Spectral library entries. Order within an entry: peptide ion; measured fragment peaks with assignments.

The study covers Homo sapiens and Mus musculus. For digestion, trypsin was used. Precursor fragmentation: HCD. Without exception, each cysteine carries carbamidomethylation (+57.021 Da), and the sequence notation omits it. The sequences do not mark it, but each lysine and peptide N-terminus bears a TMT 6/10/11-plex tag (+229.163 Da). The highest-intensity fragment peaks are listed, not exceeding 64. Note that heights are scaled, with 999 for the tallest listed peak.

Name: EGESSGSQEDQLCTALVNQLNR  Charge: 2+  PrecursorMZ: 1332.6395
133.555 (199)
149.300 (406)
174.985 (219)
175.118 (522) y(1)
180.367 (232)
197.484 (232)
230.170 (957) intact tag
246.353 (235)
254.901 (230)
272.132 (349) y(2)-NH3
326.852 (289)
359.212 (738) b(1)
416.237 (346) b(2)
517.281 (410) a(3)
545.273 (889) b(3)
632.307 (339) b(4)
644.342 (497) y(5)
707.638 (274)
719.337 (369) b(5)
743.414 (589) y(6)
776.366 (305) b(6)
856.498 (319) y(7)
928.549 (386)
1188.621 (462) y(10)
1235.513 (999) b(10)
1302.657 (453)
1315.608 (375)
1324.110 (299) parent-NH3++
1324.620 (841) parent-NH3++ isotope
1363.581 (428) b(11)
1430.748 (651)
ID confidence: almost certain, 99%